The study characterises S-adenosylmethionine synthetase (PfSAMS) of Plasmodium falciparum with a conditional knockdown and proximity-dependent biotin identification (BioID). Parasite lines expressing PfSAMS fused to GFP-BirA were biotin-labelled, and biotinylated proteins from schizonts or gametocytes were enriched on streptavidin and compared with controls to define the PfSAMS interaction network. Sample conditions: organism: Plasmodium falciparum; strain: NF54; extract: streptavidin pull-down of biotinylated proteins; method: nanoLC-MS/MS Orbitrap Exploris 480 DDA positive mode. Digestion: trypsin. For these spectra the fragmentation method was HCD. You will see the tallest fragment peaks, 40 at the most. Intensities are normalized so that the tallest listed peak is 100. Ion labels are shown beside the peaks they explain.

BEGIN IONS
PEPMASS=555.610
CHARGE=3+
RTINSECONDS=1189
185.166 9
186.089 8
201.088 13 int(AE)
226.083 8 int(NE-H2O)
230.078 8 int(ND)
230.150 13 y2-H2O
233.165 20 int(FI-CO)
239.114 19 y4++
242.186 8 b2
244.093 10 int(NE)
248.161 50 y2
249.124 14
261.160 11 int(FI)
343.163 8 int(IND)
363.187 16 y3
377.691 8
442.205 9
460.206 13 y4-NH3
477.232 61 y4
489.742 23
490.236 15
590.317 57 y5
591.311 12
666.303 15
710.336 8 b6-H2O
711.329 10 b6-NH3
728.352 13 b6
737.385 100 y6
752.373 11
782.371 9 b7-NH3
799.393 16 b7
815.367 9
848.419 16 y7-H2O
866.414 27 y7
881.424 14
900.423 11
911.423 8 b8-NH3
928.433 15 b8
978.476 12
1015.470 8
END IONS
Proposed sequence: LKNEENAEFINDTK
Certainty: confident
Next best: nothing close
Modified residues: none; Molecular formula: C71H113N19O27; Monoisotopic mass: 1663.8053 Da; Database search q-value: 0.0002; Neutral mass: 1663.808 Da; Order taken from the database: L1-K2, N3-N6, T13-K14